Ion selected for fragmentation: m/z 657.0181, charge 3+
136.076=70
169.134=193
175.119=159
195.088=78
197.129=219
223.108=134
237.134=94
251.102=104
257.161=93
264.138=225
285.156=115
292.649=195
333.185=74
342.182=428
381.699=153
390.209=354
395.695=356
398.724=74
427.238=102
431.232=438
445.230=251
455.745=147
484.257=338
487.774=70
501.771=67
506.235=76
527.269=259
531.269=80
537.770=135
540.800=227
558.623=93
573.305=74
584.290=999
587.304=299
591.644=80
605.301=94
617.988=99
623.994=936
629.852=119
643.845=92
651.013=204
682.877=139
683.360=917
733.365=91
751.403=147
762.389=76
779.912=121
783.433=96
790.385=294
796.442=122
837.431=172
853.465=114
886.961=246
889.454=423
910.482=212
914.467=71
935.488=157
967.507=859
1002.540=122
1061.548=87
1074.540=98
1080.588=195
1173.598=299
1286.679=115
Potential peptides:
1. VPVDGHGAGVIGGGIVGHGSAR, 0.99
Modifications: none
Precursor mass error: +1.8 ppm
Bond coverage: 19 of 21
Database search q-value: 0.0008
Species: Psylliodes chrysocephalus
Observed mass: 1968.032 Da
Interpreted peaks:
175.119  y1
333.185  y3
390.209  y4
527.269  y5
264.138  y5 2+
584.290  y6
292.649  y6 2+
683.360  y7
342.182  y7 2+
796.442  y8
398.724  y8 2+
853.465  y9
427.238  y9 2+
910.482  y10
455.745  y10 2+
967.507  y11
484.257  y11 2+
1080.588  y12
540.800  y12 2+
682.877  y16 2+
751.403  y17 2+
779.912  y18 2+
837.431  y19 2+
558.623  y19 3+
886.961  y20 2+
591.644  y20 3+
935.488  y21 2+
623.994  y21 3+
197.129  b2
605.301  b6
733.365  b8
790.385  b9
395.695  b9 2+
889.454  b10
445.230  b10 2+
1002.540  b11
501.771  b11 2+
1173.598  b14
587.304  b14 2+
1286.679  b15
643.845  b15 2+
169.134  a2
762.389  a9
651.013  prec-H2O 3+
195.088  GH internal
285.156  GAGV internal
506.235  PVDGH internal

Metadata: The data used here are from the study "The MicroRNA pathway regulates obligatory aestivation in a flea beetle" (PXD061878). Source organism: Psylliodes chrysocephalus. The sample: material: whole body, adult females (pool of 4). The protease here was trypsin. Instrument and fragmentation method: Q Exactive, HCD.